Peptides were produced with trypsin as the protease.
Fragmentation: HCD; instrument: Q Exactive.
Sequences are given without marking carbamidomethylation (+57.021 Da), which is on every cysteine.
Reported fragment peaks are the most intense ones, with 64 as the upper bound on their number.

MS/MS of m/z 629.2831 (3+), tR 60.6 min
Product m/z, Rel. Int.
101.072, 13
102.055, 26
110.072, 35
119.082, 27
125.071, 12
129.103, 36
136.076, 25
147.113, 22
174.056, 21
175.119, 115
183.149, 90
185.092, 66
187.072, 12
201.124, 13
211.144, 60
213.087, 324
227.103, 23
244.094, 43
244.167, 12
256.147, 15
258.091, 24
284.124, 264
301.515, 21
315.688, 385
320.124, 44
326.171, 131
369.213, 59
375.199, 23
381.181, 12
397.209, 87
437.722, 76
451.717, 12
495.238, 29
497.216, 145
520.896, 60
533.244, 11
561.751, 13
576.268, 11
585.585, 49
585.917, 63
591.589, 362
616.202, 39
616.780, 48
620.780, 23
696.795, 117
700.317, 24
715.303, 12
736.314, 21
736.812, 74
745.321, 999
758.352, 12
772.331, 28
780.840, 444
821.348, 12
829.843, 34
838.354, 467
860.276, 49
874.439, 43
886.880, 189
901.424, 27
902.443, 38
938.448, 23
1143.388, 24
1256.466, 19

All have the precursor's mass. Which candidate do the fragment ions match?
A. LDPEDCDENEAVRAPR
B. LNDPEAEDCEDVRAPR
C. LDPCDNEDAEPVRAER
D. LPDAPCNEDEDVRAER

Candidate D: LPDAPCNEDEDVRAER.

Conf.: almost certain
Ion assignments:
E immonium	102.06
y1	175.12
a2	183.15
internal-PD-CO	185.09
internal-DA	187.07
b2	211.14
internal-PD	213.09
internal-NE	244.09
internal-PC	258.09
internal-PDA	284.12
y5²⁺	315.69
b3	326.17
a4	369.21
y3	375.20
internal-PDAP	381.18
b4	397.21
y7²⁺	437.72
y8²⁺	495.24
y13³⁺	520.90
y15³⁺	591.59
internal-PCNED	616.20
y10²⁺	616.78
y11²⁺	696.80
y12-H2O²⁺	736.31
y12-NH3²⁺	736.81
y12²⁺	745.32
y13-NH3²⁺	772.33
y13²⁺	780.84
y14-NH3²⁺	829.84
y14²⁺	838.35
y7	874.44
y15²⁺	886.88
b11	1256.47